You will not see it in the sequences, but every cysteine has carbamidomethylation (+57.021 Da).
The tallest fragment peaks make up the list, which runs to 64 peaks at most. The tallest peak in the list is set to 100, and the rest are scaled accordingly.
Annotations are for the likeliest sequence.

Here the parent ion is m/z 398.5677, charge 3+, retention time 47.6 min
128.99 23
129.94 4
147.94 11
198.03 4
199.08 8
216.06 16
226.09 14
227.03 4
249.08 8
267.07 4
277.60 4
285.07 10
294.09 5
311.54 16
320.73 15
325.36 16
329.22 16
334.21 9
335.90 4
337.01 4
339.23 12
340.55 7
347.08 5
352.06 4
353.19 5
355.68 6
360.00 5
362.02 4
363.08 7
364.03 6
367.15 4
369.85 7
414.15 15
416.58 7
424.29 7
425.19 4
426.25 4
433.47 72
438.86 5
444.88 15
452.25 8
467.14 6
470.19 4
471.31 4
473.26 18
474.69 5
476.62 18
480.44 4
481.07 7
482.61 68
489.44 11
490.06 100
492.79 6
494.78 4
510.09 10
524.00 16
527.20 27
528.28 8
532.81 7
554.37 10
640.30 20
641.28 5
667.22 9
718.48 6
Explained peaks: {"147.94": "y1 +E", "285.07": "y2 +H", "414.15": "y3 +E", "527.20": "y4 +I", "640.30": "y5 +L", "320.73": "y5^2+", "433.47": "y7^2+ +PK", "490.06": "y8^2+ +I", "216.06": "b2 +SK", "329.22": "b3 +I", "554.37": "b5 +PK", "277.60": "b5^2+", "334.21": "b6^2+ +L", "524.00": "b9^2+ +IEH", "267.07": "y2-18", "199.08": "b2-17", "325.36": "b6-18^2+", "528.28": "y4 isotope", "641.28": "y5 isotope"}
Top hit: SKIPKLIEHE
Confidence: high, 99%
Calculated monoisotopic mass: 1192.6816 Da
Explained intensity: 49%
Protein match: Uncharacterized oxidoreductase C26F1.07 (SPAC26F1.07, Q10494)
Position in protein: 227-236
Organism: Schizosaccharomyces pombe

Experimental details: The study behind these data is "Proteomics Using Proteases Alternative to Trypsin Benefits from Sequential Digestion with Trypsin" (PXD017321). The sample comes from Schizosaccharomyces pombe OY26. Sample conditions: strain: oy26; material: whole cell lysate; extract: in-gel digest with GluC. The sample was digested using Glu-C. Spectra were acquired by CID fragmentation; the instrument was LTQ Orbitrap Elite. Fragment m/z values are accurate only to about 0.5.